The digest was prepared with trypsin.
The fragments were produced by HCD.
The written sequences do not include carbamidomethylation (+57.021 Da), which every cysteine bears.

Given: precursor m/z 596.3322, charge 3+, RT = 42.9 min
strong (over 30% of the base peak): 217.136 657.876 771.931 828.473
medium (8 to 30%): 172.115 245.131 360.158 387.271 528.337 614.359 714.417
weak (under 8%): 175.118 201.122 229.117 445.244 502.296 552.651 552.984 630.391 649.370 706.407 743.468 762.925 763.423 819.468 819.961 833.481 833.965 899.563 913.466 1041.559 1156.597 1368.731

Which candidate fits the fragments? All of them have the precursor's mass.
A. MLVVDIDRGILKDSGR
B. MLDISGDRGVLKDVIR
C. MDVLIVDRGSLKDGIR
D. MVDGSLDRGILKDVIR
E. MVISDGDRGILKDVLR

B (MLDISGDRGVLKDVIR). The b and y ion matches total 4 for A, 14 for B, 2 for C, 6 for D and 6 for E.

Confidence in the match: 99%
Matched peaks:
y(1) 175.118
internal IS 201.122
a(2) 217.136
internal LD 229.117
b(2) 245.131
b(3) 360.158
y(3) 387.271
y(4) 502.296
y(9) 2+ 528.337
y(15) 3+ 552.651
y(11) 2+ 614.359
y(5) 630.391
y(12) 2+ 657.876
y(13) 2+ 714.417
y(6) 743.468
y(14)-H2O 2+ 762.925
y(14)-NH3 2+ 763.423
y(14) 2+ 771.931
y(15)-H2O 2+ 819.468
y(15)-NH3 2+ 819.961
y(15) 2+ 828.473
y(8) 899.563